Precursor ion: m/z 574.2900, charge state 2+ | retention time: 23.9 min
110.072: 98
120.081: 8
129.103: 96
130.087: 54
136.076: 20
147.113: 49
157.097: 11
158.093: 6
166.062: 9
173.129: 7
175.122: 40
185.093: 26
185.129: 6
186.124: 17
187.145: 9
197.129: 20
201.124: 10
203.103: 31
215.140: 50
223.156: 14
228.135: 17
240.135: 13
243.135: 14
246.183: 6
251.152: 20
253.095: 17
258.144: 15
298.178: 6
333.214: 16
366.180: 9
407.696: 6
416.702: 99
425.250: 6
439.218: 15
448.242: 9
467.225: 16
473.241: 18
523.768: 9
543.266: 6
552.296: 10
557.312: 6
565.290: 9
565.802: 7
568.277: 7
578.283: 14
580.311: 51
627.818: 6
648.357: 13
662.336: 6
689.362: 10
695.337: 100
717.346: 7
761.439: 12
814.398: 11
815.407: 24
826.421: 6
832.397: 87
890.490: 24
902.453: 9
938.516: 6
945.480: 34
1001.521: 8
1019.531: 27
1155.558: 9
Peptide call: TTLHDLYER - 0.99
Mass error: -1.3 ppm; Bond coverage: 6 of 8; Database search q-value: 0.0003; Order taken from the database: Y7-R9
Assigned peaks:
110.072: 98 <immonium H>
120.081: 8 <?>
129.103: 96 <?>
130.087: 54 <?>
136.076: 20 <immonium Y>
147.113: 49 <?>
157.097: 11 <?>
158.093: 6 <y1-NH3>
166.062: 9 <?>
173.129: 7 <?>
175.122: 40 <?>
185.093: 26 <b2-H2O>
185.129: 6 <?>
186.124: 17 <?>
187.145: 9 <int(TL-CO)>
197.129: 20 <int(TL-H2O)>
201.124: 10 <?>
203.103: 31 <b2>
215.140: 50 <int(TL)>
223.156: 14 <int(LH-CO)>
228.135: 17 <?>
240.135: 13 <?>
243.135: 14 <?>
246.183: 6 <?>
251.152: 20 <int(LH)>
253.095: 17 <int(HD)>
258.144: 15 <?>
298.178: 6 <b3-H2O>
333.214: 16 <?>
366.180: 9 <int(LHD)>
407.696: 6 <y6-H2O++>
416.702: 99 <y6++>
425.250: 6 <?>
439.218: 15 <?>
448.242: 9 <?>
467.225: 16 <y3>
473.241: 18 <y7++>
523.768: 9 <y8++>
543.266: 6 <?>
552.296: 10 <?>
557.312: 6 <?>
565.290: 9 <precursor-H2O++>
565.802: 7 <?>
568.277: 7 <b5>
578.283: 14 <?>
580.311: 51 <y4>
627.818: 6 <?>
648.357: 13 <?>
662.336: 6 <?>
689.362: 10 <?>
695.337: 100 <y5>
717.346: 7 <?>
761.439: 12 <?>
814.398: 11 <?>
815.407: 24 <?>
826.421: 6 <?>
832.397: 87 <y6>
890.490: 24 <?>
902.453: 9 <?>
938.516: 6 <?>
945.480: 34 <y7>
1001.521: 8 <?>
1019.531: 27 <?>
1155.558: 9 <?>
Probably co-isolated: KEELSLDSVK, charge 2, m/z 574.31; its peaks: 147.113 = y1; 246.183 = y2; 258.144 = b2; 333.214 = y3; 448.242 = y4; 648.357 = y6; 761.439 = y7; 890.490 = y8; 902.453 = b8; 1001.521 = b9; 1019.531 = y9

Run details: Digestion enzyme: trypsin. The peptide ions were fragmented by HCD.